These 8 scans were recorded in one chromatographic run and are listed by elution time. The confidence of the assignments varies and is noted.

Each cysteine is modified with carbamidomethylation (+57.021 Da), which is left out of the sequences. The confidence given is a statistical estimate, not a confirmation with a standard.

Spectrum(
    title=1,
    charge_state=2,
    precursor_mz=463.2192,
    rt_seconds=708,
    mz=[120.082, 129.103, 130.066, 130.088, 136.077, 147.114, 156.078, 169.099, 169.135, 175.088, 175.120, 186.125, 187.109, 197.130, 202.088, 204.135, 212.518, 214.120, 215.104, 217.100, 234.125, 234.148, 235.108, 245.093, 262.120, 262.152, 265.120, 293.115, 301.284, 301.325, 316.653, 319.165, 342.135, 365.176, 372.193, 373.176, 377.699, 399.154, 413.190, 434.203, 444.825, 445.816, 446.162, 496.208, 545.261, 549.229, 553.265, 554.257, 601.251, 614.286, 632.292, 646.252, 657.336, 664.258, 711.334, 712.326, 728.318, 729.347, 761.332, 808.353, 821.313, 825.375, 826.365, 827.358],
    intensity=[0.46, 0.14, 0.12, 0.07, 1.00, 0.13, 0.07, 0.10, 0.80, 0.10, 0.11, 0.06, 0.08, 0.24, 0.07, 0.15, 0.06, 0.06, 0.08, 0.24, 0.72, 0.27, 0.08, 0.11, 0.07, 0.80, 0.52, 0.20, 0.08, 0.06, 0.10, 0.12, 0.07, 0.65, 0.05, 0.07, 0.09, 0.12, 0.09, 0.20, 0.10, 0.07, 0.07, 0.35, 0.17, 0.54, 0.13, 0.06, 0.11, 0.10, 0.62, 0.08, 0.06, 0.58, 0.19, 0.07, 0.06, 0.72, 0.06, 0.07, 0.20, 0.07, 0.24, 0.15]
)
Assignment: VN[Deamidated]SAYQDK
Match confidence: 65%
Competing matches: none in contention
Interpreted peaks: 136.077 imm Y; 826.365 y7; 711.334 y6; 129.103 y1-18; 553.265 y4; 147.114 y1; 215.104 b2; 187.109 a2; 808.353 y7-18; 373.176 b4; 130.088 y1-17; 372.193 y3-18

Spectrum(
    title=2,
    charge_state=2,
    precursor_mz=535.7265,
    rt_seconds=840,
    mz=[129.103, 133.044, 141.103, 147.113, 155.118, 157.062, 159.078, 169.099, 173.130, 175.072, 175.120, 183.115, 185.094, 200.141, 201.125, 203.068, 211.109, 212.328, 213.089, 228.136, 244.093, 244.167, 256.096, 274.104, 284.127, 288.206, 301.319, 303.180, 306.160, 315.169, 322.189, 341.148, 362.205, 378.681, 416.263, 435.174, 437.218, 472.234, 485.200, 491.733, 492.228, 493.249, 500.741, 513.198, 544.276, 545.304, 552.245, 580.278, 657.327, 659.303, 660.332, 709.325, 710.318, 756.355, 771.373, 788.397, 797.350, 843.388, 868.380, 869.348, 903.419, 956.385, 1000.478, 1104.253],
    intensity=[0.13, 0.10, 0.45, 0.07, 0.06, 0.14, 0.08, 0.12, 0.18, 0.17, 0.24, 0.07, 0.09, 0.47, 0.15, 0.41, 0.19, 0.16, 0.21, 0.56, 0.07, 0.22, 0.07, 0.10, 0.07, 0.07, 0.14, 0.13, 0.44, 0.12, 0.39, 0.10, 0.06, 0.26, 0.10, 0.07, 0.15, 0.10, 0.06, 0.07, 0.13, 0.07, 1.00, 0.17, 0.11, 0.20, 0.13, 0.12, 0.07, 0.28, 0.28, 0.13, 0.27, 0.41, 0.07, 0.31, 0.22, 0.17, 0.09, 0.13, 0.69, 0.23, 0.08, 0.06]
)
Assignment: SDASGTN[Deamidated]DFR
Match confidence: 99%
Competing matches: none in contention
Interpreted peaks: 203.068 b2; 322.189 y2; 710.318 y6; 175.120 y1; 797.350 y7; 175.072 a2; 437.218 y3; 552.245 y4; 274.104 b3; 868.380 y8; 256.096 b3-18

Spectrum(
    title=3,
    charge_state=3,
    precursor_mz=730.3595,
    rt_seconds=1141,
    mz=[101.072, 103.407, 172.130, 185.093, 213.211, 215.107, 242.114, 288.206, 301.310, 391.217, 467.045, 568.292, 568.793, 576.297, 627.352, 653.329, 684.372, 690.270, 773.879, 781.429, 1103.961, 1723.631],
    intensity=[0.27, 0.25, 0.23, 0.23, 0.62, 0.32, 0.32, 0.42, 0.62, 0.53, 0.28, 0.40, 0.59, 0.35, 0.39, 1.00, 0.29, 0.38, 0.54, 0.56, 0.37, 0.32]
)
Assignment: GETGAVGAP[Oxidation]GAP[Oxidation]GPP[Oxidation]GSPGPAGPTGK
Match confidence: 35%
Competing matches: none in contention
Interpreted peaks: 653.329 y15^2+; 781.429 y9; 773.879 y18^2+; 391.217 y9^2+; 568.292 y13^2+; 627.352 y7; 242.114 internal GAP[Oxidation]; 684.372 y8; 185.093 internal AP[Oxidation]

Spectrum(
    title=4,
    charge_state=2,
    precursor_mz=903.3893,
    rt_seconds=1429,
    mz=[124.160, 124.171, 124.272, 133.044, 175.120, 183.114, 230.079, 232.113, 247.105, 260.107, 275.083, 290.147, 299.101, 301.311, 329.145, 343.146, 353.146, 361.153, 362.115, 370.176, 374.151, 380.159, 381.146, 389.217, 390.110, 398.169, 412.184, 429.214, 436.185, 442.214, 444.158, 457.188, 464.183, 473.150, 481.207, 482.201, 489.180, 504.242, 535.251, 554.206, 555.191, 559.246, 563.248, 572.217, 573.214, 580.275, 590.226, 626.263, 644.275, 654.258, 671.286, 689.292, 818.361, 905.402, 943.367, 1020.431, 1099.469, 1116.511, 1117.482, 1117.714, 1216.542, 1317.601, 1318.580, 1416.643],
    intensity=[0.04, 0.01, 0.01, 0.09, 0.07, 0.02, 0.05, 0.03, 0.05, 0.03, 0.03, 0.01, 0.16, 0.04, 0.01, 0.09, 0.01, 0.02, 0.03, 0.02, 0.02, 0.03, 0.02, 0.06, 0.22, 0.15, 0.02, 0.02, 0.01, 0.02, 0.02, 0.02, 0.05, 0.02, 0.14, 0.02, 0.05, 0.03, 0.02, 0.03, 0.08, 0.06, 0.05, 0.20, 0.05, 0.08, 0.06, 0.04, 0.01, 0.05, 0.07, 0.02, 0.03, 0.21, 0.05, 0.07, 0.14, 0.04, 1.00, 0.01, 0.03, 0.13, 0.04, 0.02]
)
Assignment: DNCVTVPN[Deamidated]SGQEDVDR
Match confidence: 99%
Competing matches: none in contention
Interpreted peaks: 1117.482 y10; 390.110 b3; 905.402 y8; 572.217 b5-18; 1099.469 y10-18; 1317.601 y12; 343.146 internal CVT-18; 133.044 imm C(cam); 175.120 y1; 1020.431 y9; 671.286 b6-18; 389.217 y3; 590.226 b5; 559.246 y10^2+; 489.180 b4; 230.079 b2; 818.361 y7; 1216.542 y11; 504.242 y4; 275.083 internal NC; 232.113 internal CV-28; 260.107 internal CV; 362.115 a3; 361.153 internal CVT; 374.151 internal NCV; 689.292 b6; 290.147 y2

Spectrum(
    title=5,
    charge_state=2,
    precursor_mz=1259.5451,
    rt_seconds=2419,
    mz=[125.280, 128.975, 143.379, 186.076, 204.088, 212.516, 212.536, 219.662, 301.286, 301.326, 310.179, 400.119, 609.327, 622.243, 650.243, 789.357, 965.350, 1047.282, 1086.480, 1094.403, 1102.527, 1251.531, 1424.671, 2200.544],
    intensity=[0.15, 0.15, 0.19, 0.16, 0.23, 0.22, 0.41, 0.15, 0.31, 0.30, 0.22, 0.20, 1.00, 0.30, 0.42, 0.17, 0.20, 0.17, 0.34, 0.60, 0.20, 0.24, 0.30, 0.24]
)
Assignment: CQ[Ammonia-loss]PSGHWEEPQITCTDPTTYK
Match confidence: 35%
Competing matches: none in contention
Interpreted peaks: 609.327 y5; 1094.403 b9; 650.243 b6; 1086.480 y9; 1424.671 y12; 622.243 a6; 310.179 y2; 965.350 b8

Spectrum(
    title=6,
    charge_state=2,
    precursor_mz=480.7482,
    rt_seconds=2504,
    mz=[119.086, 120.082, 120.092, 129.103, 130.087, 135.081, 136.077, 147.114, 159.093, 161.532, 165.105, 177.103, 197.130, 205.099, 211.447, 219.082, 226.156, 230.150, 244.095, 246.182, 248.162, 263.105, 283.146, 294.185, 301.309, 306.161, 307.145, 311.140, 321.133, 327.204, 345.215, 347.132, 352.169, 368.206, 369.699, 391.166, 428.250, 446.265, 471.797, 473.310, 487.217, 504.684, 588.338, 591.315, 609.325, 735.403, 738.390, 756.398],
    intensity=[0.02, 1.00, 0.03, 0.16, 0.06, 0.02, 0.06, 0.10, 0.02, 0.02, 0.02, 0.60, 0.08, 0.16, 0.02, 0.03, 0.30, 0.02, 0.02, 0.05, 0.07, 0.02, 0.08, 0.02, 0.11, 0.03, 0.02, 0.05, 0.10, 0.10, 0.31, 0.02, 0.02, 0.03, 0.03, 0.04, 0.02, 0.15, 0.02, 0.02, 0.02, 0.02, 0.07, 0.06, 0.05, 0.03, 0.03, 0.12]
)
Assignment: GFFYTPKT
Match confidence: 99%
Competing matches: none in contention
Interpreted peaks: 120.082 imm F; 177.103 a2; 345.215 y3; 226.156 internal PK; 205.099 b2; 446.265 y4; 756.398 y6; 327.204 y3-18; 283.146 internal FY-28; 248.162 y2; 136.077 imm Y; 591.315 y5-18; 311.140 internal FY; 609.325 y5; 738.390 y6-18; 369.699 y6-18^2+; 352.169 b3; 428.250 y4-18; 230.150 y2-18

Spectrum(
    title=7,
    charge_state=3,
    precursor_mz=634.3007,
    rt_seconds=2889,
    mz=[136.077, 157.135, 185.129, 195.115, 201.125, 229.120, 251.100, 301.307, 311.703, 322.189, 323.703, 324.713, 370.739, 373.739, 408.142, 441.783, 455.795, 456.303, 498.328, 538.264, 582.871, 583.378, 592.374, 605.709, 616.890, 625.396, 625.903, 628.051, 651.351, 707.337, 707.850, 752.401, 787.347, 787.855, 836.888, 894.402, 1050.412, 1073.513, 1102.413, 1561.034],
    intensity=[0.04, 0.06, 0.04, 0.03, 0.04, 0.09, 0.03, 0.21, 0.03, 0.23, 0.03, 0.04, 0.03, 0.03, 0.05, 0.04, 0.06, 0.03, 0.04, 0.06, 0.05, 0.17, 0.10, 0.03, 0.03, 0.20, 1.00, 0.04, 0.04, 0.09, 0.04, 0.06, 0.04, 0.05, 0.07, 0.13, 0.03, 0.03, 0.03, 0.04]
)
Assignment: IDVCPENAEVTLTDFR plus a sodium ion in place of a proton (+21.982 Da), site not determined
Match confidence: 90%
Competing matches: none in contention
Interpreted peaks: 322.189 y2; 894.402 y15^2+; 229.120 b2; 707.337 y12^2+; 836.888 y14^2+; 752.401 y6; 538.264 y4; 787.855 y13^2+ M+1; 201.125 a2; 787.347 y13^2+; 651.351 y5; 1050.412 b9; 1073.513 y9

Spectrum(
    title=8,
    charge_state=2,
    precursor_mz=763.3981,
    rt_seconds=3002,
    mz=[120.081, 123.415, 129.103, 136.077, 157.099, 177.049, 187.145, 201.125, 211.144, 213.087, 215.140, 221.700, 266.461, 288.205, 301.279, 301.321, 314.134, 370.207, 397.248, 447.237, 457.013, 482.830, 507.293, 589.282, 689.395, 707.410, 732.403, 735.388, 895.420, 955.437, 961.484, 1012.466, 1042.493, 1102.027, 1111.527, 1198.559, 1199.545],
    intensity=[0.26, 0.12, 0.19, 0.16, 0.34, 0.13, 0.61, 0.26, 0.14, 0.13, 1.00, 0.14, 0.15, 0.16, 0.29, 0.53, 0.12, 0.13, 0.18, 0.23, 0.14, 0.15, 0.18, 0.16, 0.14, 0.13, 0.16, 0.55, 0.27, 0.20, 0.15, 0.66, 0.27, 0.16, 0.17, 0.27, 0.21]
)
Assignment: TLLSVGGW[Trp->Kynurenin]NFGSQR
Match confidence: 35%
Competing matches: none in contention
Interpreted peaks: 215.140 b2; 1012.466 y9; 187.145 a2; 1198.559 y11; 120.081 imm F; 447.237 y4; 955.437 y8; 397.248 b4-18; 1111.527 y10

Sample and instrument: Source species: Homo sapiens. Recorded for this sample: material: explant culture medium; clinical group: normal (Collins grade 0-1); treatment: mechanical injury + TNF-alpha/IL-6/sIL-6R; dose: 60% strain impact; 25 ng/mL TNF-alpha + 50 ng/mL IL-6 + 250 ng/mL sIL-6R; time: pooled medium days 3-21; medium: low-glucose phenol red-free DMEM. The digestion used trypsin. Which instrument and fragmentation? Q Exactive HF-X and HCD.